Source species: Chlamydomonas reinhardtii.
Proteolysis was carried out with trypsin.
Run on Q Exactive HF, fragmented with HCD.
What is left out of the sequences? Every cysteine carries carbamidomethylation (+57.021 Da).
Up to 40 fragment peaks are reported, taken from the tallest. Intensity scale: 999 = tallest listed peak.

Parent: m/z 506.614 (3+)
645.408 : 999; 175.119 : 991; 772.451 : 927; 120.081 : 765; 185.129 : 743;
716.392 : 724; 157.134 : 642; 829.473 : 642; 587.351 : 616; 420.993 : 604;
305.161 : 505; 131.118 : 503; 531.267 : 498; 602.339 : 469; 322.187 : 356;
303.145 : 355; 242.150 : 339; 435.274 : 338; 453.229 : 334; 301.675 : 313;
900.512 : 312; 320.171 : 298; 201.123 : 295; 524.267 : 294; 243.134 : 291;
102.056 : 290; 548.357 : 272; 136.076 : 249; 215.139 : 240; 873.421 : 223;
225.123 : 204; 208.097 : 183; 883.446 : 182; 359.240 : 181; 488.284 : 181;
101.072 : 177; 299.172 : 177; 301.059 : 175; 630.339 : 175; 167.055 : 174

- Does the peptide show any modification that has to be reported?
  No reportable modification.

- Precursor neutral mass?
  Multiplying (m/z − 1.00728) by 3 gives a neutral mass of 1516.820 Da.

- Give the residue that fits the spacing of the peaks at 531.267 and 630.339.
  Subtraction gives 99.072, which matches the residue mass of valine (V) (99.068).

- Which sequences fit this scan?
  1) YRPNVQDPLLFR	secure

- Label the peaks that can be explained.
  Imm-Q (101.072), Imm-F (120.081), Imm-Y (136.076), y1 (175.119), b2-NH3 (303.145), y2-NH3 (305.161), b2 (320.171), y2 (322.187), y3 (435.274), b4 (531.267), y4 (548.357), a5 (602.339), b5 (630.339), y5 (645.408), b7 (873.421)

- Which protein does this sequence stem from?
  Intraflagellar transport protein 81 (IFT81, Q68RJ5), residues 74 to 85.